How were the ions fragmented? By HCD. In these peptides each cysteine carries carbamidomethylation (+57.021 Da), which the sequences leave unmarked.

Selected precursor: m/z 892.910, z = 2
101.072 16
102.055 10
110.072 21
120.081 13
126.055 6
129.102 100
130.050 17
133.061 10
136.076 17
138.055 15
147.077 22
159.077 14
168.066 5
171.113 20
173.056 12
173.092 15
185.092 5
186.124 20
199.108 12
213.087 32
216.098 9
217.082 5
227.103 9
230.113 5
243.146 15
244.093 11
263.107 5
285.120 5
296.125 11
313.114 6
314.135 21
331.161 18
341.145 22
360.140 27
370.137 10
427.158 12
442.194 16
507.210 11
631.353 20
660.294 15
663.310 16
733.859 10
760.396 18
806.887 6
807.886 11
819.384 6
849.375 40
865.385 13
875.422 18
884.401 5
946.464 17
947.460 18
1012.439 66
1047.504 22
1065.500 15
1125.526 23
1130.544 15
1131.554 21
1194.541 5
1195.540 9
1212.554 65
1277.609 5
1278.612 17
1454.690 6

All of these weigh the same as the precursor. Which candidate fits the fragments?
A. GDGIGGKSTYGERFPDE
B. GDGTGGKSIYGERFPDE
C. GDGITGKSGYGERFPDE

Result: B, GDGTGGKSIYGERFPDE. Totals of matched b and y ions: 9 for A, 13 for B and 9 for C.

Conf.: near certain, 99%
Ions assigned:
102.055  immonium E
120.081  immonium F
130.050  y1-18
136.076  immonium Y
173.056  b2
216.098  int(GTG)
243.146  int(GGK)
313.114  b4-18
360.140  y3
370.137  b5-18
427.158  b6-18
507.210  y4
660.294  b8
663.310  y5
806.887  y15(2+)
819.384  b16(2+)
849.375  y7
884.401  prec-17(2+)
1012.439  y8
1125.526  y9
1194.541  y10-18
1195.540  y10-17
1212.554  y10
1278.612  b13
1454.690  y13